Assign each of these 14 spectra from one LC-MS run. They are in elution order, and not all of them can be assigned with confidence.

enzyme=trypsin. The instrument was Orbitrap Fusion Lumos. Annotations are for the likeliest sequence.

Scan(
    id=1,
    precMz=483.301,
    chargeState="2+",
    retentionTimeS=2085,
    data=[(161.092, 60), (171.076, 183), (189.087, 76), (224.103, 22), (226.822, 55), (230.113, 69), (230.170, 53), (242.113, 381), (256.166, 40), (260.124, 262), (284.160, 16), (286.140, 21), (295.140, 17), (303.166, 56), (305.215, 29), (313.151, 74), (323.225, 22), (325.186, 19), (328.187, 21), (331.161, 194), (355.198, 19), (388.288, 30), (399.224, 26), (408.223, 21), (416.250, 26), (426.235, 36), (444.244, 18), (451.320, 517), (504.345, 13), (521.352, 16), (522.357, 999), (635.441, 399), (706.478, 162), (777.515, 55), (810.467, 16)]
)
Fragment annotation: {"y1 +K[TMTpro]": 451.320, "y2 +A": 522.357, "y3 +L": 635.441, "y4 +A": 706.478, "y5 +A": 777.515, "b2 +TS": 189.087, "b3 +A": 260.124, "b4 +A": 331.161, "b5 +L": 444.244, "y2-18": 504.345, "b2-18": 171.076, "b3-18": 242.113, "b4-18": 313.151, "b5-18": 426.235, "a2": 161.092, "a4": 303.166, "a5": 416.250, "SAA internal": 230.113, "AAL internal": 256.166, "intact tag": 305.215}
Call: TSAALAK[TMTpro] (prob. 95%) / TSAAIAK[TMTpro] (prob. 5%)
I/L variants: identical fragment masses.

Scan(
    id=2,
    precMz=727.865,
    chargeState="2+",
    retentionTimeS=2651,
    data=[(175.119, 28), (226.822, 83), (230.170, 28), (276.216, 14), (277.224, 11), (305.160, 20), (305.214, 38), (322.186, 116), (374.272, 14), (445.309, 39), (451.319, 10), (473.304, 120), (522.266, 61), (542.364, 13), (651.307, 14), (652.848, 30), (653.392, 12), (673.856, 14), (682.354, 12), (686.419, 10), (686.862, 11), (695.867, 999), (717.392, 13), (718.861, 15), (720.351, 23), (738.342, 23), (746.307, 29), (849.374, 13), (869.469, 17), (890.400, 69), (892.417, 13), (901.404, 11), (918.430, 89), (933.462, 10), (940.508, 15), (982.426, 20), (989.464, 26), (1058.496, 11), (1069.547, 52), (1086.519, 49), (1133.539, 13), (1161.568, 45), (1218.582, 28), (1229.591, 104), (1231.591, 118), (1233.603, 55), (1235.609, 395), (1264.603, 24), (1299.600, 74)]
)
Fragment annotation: {"y1 +R": 175.119, "y2 +F": 322.186, "y4 +AE": 522.266, "y5 +E": 651.307, "y6 +S": 738.342, "y8 +PM[Oxidation]": 982.426, "b2 +[TMTpro]-PA": 473.304, "b4 +PM[Oxidation]": 717.392, "b6 +SE": 933.462, "b8 +AE": 1133.539, "y2-17": 305.160, "y8-64": 918.430, "y9-64": 989.464, "b4-64": 653.392, "b6-64": 869.469, "b7-64": 940.508, "b8-64": 1069.547, "a1": 374.272, "a2": 445.309, "a3": 542.364, "precursor-64^2+": 695.867, "precursor-18^2+": 718.861, "intact tag": 305.214}
Call: [TMTpro]-PAPM[Oxidation]SEAEFR (prob. 85%) / [TMTpro]-PAP[Oxidation]MSEAEFR (prob. 10%)
These differ only in where the modification sits.

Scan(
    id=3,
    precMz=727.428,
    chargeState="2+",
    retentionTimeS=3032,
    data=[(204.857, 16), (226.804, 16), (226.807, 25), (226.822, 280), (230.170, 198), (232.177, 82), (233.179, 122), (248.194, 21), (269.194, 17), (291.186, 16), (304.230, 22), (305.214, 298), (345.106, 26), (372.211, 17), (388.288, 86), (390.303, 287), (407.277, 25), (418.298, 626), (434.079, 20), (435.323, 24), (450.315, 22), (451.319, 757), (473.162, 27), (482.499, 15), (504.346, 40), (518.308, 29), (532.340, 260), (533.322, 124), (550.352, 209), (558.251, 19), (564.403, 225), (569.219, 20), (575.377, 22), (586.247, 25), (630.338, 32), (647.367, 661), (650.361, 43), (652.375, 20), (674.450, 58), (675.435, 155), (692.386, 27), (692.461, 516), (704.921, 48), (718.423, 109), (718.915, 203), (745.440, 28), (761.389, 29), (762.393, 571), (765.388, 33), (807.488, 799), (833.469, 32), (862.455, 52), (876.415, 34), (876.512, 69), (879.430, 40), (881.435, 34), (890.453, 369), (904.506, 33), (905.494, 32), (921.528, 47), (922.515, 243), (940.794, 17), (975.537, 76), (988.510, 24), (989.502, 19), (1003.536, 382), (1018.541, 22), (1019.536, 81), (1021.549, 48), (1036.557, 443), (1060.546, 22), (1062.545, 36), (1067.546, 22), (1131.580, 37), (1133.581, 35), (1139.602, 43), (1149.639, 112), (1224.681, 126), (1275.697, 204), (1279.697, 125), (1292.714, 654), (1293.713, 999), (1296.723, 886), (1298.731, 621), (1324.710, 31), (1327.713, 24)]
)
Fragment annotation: {"y1 +K[TMTpro]": 451.319, "y2 +I": 564.403, "y3 +Q": 692.461, "y4 +D": 807.488, "y5 +N[Deamidated]": 922.515, "y6 +N": 1036.557, "b1 +[TMTpro]-I": 418.298, "b2 +N": 532.340, "b3 +N[Deamidated]": 647.367, "b4 +D": 762.393, "b5 +Q": 890.453, "b6 +I": 1003.536, "y3-18": 674.450, "y3-17": 675.435, "y5-18": 904.506, "y5-17": 905.494, "y6-18": 1018.541, "y6-17": 1019.536, "b3-17": 630.338, "a1": 390.303, "a2": 504.346, "a5": 862.455, "a6": 975.537, "precursor-18^2+": 718.423, "precursor-17^2+": 718.915, "NN[Deamidated]D internal": 345.106, "NN[Deamidated]DQ internal": 473.162, "intact tag": 305.214}
Call: [TMTpro]-INN[Deamidated]DQIK[TMTpro] (prob. 98%)

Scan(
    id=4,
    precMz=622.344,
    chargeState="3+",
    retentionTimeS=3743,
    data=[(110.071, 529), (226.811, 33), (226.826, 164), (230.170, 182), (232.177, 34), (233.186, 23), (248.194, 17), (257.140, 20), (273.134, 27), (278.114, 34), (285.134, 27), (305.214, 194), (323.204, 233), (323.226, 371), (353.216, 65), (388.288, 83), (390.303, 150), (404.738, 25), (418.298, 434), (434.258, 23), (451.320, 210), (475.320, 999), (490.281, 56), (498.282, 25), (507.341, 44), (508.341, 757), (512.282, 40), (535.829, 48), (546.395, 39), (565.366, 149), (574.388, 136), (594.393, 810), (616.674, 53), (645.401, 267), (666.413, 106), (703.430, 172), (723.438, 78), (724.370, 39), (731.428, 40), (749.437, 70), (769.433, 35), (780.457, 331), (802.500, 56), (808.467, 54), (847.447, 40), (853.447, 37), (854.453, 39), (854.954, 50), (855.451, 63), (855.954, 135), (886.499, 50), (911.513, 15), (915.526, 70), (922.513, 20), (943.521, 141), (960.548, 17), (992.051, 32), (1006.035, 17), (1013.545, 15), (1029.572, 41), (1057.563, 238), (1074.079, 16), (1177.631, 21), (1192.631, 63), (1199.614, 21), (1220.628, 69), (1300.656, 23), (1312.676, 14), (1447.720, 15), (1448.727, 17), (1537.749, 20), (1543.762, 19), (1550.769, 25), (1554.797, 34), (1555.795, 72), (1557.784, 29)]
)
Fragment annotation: {"y1 +K[TMTpro]": 451.320, "y2 +G": 508.341, "y3 +H": 645.401, "y3^2+": 323.204, "y4 +Y": 808.467, "y4^2+": 404.738, "y5 +N": 922.513, "y8 +GGY": 1199.614, "y9 +T": 1300.656, "y10 +F": 1447.720, "y10^2+": 724.370, "b1 +[TMTpro]-L": 418.298, "b2 +F": 565.366, "b3 +T": 666.413, "b4 +G": 723.438, "b5 +G": 780.457, "b6 +Y": 943.521, "b7 +N": 1057.563, "b8 +Y": 1220.628, "a1": 390.303, "a6": 915.526, "a7": 1029.572, "a8": 1192.631, "precursor-17^3+": 616.674, "YN internal": 278.114, "Imm-H": 110.071, "intact tag": 305.214, "y10 isotope": 1448.727}
Call: [TMTpro]-LFTGGYNYHGK[TMTpro] (prob. 99%)

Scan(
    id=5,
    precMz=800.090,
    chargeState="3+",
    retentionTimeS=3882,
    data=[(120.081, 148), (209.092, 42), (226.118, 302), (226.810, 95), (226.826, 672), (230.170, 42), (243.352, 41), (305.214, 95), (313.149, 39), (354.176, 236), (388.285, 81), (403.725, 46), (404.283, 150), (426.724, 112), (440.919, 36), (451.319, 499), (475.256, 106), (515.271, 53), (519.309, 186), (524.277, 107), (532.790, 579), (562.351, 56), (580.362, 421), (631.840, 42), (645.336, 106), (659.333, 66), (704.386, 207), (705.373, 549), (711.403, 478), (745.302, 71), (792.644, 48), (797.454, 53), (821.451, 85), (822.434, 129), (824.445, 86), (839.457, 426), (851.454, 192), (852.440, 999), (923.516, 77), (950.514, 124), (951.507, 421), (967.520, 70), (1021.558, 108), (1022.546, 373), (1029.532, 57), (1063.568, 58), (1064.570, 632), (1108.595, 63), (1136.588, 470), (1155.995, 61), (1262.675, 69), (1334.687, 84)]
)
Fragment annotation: {"y1 +K[TMTpro]": 451.319, "y2 +E": 580.362, "y3 +M": 711.403, "y4 +Q": 839.457, "y5 +Q": 967.520, "y6 +P": 1064.570, "y6^2+": 532.790, "y8 +PT": 1262.675, "y8^2+": 631.840, "b1 +[TMTpro]-V": 404.283, "b2 +D": 519.309, "b4 +GQ[Deamidated]": 705.373, "b5 +F": 852.440, "b6 +V": 951.507, "b7 +A": 1022.546, "b8 +N": 1136.588, "b10 +PT": 1334.687, "y2-18": 562.351, "y4-18": 821.451, "y4-17": 822.434, "y5-18^2+": 475.256, "y6-17^2+": 524.277, "a5": 824.445, "a6": 923.516, "a8": 1108.595, "PQ internal": 226.118, "NPT internal": 313.149, "PQQ internal": 354.176, "Imm-F": 120.081, "intact tag": 305.214}
Call: [TMTpro]-VDGQ[Deamidated]FVANPTPQQMEK[TMTpro] (prob. 95%)

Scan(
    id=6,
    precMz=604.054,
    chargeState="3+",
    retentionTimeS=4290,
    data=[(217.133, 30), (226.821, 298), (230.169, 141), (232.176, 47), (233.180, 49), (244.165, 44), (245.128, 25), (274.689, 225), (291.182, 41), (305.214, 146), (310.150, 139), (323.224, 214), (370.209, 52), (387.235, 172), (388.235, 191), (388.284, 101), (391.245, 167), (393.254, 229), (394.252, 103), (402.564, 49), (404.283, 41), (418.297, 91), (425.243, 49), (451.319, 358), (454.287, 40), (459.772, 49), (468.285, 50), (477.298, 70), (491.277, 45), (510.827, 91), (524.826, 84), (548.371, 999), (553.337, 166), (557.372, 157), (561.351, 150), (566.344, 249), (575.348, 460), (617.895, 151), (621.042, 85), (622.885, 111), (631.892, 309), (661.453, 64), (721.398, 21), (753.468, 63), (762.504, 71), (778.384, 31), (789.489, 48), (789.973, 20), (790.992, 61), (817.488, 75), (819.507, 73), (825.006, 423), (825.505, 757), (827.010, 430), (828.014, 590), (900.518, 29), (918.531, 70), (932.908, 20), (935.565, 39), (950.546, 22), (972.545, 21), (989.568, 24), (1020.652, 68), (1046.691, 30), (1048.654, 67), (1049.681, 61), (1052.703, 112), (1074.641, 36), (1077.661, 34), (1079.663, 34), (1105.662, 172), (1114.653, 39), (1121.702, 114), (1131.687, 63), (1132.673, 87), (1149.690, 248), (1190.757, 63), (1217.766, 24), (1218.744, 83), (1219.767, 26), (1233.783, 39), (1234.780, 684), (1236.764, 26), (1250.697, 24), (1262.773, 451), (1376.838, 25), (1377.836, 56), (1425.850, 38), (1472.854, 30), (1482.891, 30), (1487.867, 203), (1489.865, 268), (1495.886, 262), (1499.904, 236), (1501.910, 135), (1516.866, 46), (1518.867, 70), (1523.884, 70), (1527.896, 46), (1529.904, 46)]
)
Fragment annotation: {"y1 +K[TMTpro]": 451.319, "y2 +P": 548.371, "y2^2+": 274.689, "y3 +L": 661.453, "y4 +T": 762.504, "b1 +[TMTpro]-L": 418.297, "b5": 935.565, "b5^2+": 468.285, "b6 +L": 1048.654, "b6^2+": 524.826, "b7 +T": 1149.690, "b7^2+": 575.348, "b8 +L": 1262.773, "b8^2+": 631.892, "y7-18^2+": 561.351, "y8-18": 1218.744, "b2-17": 557.372, "b4-17": 817.488, "b5-17": 918.531, "b5-17^2+": 459.772, "b7-18": 1131.687, "b7-17": 1132.673, "b7-18^2+": 566.344, "b8-18^2+": 622.885, "a6": 1020.652, "a7": 1121.702, "a8": 1234.780, "intact tag": 305.214}
Call: [TMTpro]-LRPYTLTLPK[TMTpro] (prob. 95%)

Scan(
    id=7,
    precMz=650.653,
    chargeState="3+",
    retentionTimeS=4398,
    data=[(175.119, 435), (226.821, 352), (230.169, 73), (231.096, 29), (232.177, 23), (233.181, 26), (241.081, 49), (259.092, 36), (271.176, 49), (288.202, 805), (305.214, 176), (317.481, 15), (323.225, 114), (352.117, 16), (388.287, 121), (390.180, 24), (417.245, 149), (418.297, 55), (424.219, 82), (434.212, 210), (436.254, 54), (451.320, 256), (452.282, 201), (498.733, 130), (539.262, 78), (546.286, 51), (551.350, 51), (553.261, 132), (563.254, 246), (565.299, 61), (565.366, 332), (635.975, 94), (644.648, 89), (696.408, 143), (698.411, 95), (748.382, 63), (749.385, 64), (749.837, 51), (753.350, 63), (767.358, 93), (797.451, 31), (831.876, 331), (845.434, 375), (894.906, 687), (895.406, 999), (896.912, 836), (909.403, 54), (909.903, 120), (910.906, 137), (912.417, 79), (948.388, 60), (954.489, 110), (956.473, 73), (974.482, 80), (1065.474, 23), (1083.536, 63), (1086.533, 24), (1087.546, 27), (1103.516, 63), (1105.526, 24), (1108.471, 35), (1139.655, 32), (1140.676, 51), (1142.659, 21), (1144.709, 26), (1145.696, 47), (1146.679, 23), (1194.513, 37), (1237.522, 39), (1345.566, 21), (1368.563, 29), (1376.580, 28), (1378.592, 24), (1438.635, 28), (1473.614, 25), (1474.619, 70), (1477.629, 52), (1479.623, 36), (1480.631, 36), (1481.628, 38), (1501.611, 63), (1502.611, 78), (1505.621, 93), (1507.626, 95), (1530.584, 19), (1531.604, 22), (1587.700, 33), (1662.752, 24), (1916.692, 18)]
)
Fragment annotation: {"y1 +R": 175.119, "y2 +I": 288.202, "y3 +E": 417.245, "y4 +E": 546.286, "y6 +TT": 748.382, "y7 +P": 845.434, "y8^2+ +E[Cation:Na]": 498.733, "y9^2+ +E": 563.254, "y12^2+ +LME": 749.837, "b1 +[TMTpro]-F": 452.282, "b2 +L": 565.366, "b3 +M": 696.408, "b5 +EE": 954.489, "b11": 1662.752, "y2-17": 271.176, "y9-17": 1108.471, "y10-17": 1237.522, "y11-17": 1368.563, "y12-17": 1481.628, "precursor-18^3+": 644.648, "intact tag": 305.214}
Call: [TMTpro]-FLMEEEPTTEEIR, carrying a sodium ion in place of a proton (+21.982 Da) at an undetermined site (prob. 90%)

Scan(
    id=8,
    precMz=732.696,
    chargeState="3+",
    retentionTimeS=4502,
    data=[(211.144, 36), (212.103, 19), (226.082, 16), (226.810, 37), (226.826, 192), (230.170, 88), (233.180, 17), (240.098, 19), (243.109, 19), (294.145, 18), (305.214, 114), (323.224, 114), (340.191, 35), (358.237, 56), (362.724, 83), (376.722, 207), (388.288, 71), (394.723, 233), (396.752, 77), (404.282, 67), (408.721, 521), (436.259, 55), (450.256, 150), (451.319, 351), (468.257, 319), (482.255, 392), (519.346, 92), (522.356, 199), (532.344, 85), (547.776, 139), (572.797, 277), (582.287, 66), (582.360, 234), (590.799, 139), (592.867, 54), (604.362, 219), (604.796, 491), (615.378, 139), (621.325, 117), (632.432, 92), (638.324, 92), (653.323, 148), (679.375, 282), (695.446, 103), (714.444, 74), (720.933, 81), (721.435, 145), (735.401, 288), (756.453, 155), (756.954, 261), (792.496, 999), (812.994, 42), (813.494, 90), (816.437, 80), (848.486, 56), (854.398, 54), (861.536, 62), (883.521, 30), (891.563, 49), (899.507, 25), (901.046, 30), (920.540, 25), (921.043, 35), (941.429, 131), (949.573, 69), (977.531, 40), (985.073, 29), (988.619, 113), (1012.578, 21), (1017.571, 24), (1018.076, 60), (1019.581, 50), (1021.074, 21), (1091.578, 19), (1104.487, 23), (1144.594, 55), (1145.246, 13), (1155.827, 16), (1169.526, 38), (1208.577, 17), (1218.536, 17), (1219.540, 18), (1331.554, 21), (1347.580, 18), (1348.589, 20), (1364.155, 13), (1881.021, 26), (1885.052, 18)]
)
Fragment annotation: {"y6": 638.324, "y8 +TD": 854.398, "y9 +S": 941.429, "y10 +Y": 1104.487, "y11 +N": 1218.536, "y12 +E": 1347.580, "b3 +[TMTpro]-GEL": 604.362, "b4 +M": 735.401, "b5 +I": 848.486, "b6 +E": 977.531, "b7 +N": 1091.578, "intact tag": 305.214, "y11 isotope": 1219.540, "y12 isotope": 1348.589}
Call: [TMTpro]-GELMIENYSTDFSGATR at M+1 (prob. 80%)

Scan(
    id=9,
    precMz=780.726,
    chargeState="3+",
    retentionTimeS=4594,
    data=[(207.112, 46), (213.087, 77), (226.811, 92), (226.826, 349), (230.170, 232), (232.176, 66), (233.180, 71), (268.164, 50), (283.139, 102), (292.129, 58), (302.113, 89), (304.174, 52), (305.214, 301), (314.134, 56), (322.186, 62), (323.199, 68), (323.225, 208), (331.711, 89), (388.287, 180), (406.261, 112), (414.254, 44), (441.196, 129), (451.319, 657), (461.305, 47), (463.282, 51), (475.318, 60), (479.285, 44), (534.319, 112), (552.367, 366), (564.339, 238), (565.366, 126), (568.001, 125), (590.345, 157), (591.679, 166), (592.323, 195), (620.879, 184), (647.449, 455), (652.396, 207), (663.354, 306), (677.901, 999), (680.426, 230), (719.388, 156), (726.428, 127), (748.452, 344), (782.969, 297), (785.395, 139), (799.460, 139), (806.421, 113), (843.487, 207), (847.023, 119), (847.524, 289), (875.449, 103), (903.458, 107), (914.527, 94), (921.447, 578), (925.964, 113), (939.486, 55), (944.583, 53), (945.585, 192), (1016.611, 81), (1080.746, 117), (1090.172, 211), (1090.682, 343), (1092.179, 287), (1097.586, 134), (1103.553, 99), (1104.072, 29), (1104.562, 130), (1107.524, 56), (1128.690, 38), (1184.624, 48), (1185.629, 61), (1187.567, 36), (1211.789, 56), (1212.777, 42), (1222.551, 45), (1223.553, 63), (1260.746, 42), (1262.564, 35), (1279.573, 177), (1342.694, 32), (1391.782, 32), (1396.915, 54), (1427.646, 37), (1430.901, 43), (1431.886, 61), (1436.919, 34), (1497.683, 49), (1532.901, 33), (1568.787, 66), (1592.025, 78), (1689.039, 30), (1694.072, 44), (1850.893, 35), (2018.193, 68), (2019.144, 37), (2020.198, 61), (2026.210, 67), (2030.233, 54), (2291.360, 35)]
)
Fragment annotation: {"y1 +K[TMTpro]": 451.319, "y2 +T": 552.367, "y3 +Q": 680.426, "y4 +Y": 843.487, "y5 +A": 914.527, "b2 +[TMTpro]-GL": 475.318, "b3 +D": 590.345, "b4 +E": 719.388, "b5 +S": 806.421, "b6 +D": 921.447, "b7 +W": 1107.524, "b8 +D": 1222.551, "b9 +G": 1279.573, "b11 +FA": 1497.683, "y3-18^2+": 331.711, "intact tag": 305.214, "b8 isotope": 1223.553}
Call: [TMTpro]-GLDESDWDGFAYQTK[TMTpro] (prob. 99%)

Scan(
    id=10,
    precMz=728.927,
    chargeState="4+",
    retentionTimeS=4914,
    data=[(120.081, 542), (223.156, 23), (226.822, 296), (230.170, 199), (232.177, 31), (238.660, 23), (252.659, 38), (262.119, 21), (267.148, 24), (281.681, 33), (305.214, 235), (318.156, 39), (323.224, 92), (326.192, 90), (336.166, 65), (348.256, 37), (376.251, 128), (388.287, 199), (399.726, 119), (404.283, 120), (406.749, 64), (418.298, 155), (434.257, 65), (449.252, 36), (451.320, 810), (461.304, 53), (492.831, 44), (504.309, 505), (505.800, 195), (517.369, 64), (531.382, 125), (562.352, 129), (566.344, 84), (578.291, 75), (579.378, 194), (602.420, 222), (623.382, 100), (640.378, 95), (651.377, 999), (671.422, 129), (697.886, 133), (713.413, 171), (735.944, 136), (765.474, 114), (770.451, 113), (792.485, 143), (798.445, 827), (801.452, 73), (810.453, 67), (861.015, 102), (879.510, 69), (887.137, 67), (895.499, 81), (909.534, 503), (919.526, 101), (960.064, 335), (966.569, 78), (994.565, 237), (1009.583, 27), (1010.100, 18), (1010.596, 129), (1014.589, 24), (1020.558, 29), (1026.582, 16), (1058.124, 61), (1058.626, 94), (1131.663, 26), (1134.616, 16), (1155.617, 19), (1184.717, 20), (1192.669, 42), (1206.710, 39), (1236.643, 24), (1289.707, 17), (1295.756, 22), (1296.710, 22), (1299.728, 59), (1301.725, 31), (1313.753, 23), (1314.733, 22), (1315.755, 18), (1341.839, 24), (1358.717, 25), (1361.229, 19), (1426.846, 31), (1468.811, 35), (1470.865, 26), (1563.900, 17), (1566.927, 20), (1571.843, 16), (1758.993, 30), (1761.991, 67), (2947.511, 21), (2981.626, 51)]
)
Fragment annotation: {"y1 +K[TMTpro]": 451.320, "y2 +D": 566.344, "y3 +F": 713.413, "y4^2+ +V": 406.749, "y5 +P": 909.534, "y6 +K[TMTpro]": 1341.839, "y6^2+": 671.422, "y7^2+ +E": 735.944, "y8^2+ +L": 792.485, "y9^2+ +H": 861.015, "y11^2+ +PT": 960.064, "y11^3+": 640.378, "y13^2+ +PV": 1058.124, "y14^2+ +F": 1131.663, "b1 +[TMTpro]-A": 376.251, "b2 +Q": 504.309, "b3 +F": 651.377, "b4 +F": 798.445, "b5 +P": 895.499, "b6 +V": 994.565, "b8 +PT": 1192.669, "b11 +HLE": 1571.843, "y8-17": 1566.927, "a1": 348.256, "a3": 623.382, "a4": 770.451, "a6": 966.569, "PTH-18 internal": 318.156, "PTH internal": 336.166, "PTHL internal": 449.252, "EK[TMTpro] internal": 562.352, "PTHLE internal": 578.291, "PTHLEK[TMTpro] internal": 1010.596, "Imm-F": 120.081, "intact tag": 305.214, "y13^2+ isotope": 1058.626}
Call: [TMTpro]-AQFFPVPTHLEK[TMTpro]PVFDK[TMTpro] (prob. 85%) / [TMTpro]-AQFFPVPTHIEK[TMTpro]PVFDK[TMTpro] (prob. 10%)
I/L variants: identical fragment masses.

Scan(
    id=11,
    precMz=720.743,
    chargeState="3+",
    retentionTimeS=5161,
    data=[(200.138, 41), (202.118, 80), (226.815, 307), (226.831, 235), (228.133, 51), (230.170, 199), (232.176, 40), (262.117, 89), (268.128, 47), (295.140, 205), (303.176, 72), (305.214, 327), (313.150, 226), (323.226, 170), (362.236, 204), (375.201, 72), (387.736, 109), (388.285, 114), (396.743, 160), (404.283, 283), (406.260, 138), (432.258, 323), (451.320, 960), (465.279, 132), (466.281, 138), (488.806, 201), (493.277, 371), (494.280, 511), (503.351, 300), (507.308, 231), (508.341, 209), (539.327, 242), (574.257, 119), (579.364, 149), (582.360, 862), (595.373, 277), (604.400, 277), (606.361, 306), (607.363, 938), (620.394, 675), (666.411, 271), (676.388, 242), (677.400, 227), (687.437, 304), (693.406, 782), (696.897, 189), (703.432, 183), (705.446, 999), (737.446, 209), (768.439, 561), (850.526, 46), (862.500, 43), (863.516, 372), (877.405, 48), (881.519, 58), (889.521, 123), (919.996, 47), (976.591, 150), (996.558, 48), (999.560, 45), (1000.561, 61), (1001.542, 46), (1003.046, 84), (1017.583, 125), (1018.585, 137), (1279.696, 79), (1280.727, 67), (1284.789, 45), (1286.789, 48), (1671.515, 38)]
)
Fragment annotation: {"y1 +K[TMTpro]": 451.320, "y2 +M": 582.360, "y3 +W": 768.439, "y4 +L": 881.519, "y5 +N[Deamidated]": 996.558, "b1 +[TMTpro]-V": 404.283, "b2 +V": 503.351, "b3 +T": 604.400, "b4 +T": 705.446, "b7 +PSQ": 1017.583, "b9 +FN[Deamidated]": 1279.696, "y4-18": 863.516, "b4-18": 687.437, "b7-17": 1000.561, "PSQ-18 internal": 295.140, "PSQ internal": 313.150, "intact tag": 305.214, "b7 isotope": 1018.585}
Call: [TMTpro]-VVTTPSQFN[Deamidated]LWMK[TMTpro] (prob. 50%) / [TMTpro]-VVTTPSQFNLWMK[TMTpro] at M+1 (prob. 25%) / [TMTpro]-VVTTPSQ[Deamidated]FNLWMK[TMTpro] (prob. 15%)
A deamidated peptide is hard to tell from a heavier isotope of the unmodified one.

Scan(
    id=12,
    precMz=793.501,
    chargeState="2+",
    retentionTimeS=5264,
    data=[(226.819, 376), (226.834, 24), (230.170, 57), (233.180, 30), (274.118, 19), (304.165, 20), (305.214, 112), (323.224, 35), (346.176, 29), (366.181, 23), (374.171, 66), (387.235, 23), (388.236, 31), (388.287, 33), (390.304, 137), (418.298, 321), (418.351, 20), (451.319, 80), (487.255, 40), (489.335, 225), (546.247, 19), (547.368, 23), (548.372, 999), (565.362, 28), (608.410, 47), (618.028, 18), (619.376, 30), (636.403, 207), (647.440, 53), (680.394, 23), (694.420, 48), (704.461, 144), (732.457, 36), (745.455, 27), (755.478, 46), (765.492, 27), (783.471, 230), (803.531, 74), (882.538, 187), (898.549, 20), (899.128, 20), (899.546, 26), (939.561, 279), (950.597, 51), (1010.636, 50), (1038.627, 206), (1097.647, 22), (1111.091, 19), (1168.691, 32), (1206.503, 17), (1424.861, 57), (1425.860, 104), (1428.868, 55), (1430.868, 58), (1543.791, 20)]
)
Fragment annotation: {"y1 +K[TMTpro]": 451.319, "y2 +P": 548.372, "y3 +V": 647.440, "y4 +G": 704.461, "y5 +V": 803.531, "y6 +F": 950.597, "b1 +[TMTpro]-I": 418.298, "b2 +A": 489.335, "b3 +F": 636.403, "b4 +F": 783.471, "b5 +V": 882.538, "b6 +G": 939.561, "b7 +V": 1038.627, "a1": 390.304, "a3": 608.410, "a4": 755.478, "a7": 1010.636, "FVG internal": 304.165, "AFF internal": 366.181, "intact tag": 305.214}
Call: [TMTpro]-IAFFVGVPK[TMTpro] (prob. 99%)

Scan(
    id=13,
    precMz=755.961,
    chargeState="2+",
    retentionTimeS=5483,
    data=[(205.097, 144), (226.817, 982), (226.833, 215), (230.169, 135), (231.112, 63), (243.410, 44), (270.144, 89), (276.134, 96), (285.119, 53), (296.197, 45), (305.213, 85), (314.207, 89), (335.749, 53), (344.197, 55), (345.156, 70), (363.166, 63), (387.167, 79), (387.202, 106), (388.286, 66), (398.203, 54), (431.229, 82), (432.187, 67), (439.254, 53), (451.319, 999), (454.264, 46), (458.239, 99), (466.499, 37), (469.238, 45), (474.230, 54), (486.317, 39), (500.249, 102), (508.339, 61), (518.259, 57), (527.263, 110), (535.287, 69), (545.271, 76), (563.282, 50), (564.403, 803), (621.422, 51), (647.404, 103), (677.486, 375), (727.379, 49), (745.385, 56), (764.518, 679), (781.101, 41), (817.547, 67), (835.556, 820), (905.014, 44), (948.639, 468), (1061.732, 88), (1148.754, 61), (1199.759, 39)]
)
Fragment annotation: {"y1 +K[TMTpro]": 451.319, "y2 +L": 564.403, "y3 +L": 677.486, "y4 +S": 764.518, "y5 +A": 835.556, "y6 +L": 948.639, "y7 +L": 1061.732, "y8 +S": 1148.754, "b2 +FG": 205.097, "b3 +A": 276.134, "b4 +S": 363.166, "b6 +SL": 563.282, "y5-18": 817.547, "b4-18": 345.156, "b5-18": 432.187, "b6-18": 545.271, "a6": 535.287, "SLL-18 internal": 296.197, "SLL internal": 314.207, "intact tag": 305.213}
Call: FGASSLLASLLK[TMTpro] (prob. 99%)

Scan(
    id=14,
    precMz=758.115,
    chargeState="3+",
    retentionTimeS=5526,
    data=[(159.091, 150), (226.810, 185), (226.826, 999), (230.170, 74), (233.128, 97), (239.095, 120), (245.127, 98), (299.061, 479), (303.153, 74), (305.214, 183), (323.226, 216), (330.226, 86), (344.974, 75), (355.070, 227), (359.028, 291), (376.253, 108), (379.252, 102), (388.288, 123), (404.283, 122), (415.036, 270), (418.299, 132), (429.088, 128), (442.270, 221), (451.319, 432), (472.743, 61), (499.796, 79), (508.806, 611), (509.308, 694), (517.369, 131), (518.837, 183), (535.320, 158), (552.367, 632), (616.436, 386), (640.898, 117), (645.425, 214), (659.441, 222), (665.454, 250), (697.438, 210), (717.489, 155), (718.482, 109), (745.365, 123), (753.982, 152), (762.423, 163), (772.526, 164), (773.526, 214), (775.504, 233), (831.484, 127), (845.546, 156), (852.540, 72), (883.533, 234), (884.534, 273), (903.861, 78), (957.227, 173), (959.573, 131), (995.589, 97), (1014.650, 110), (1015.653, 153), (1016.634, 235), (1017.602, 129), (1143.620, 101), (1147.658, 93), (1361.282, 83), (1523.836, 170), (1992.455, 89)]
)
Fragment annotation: {"y1 +K[TMTpro]": 451.319, "y2 +T": 552.367, "y3 +L": 665.454, "y6 +GSW": 995.589, "b1 +[TMTpro]-V": 404.283, "b2 +L": 517.369, "b3 +V": 616.436, "b4 +T": 717.489, "b6 +GA": 845.546, "b7 +N": 959.573, "Imm-W": 159.091, "intact tag": 305.214}
Call: [TMTpro]-VLVTGANGFLGSWLTK[TMTpro] at M+1 (prob. 90%) / [TMTpro]-VLVTGAN[Deamidated]GFLGSWLTK[TMTpro] (prob. 10%)
A deamidated peptide is hard to tell from a heavier isotope of the unmodified one.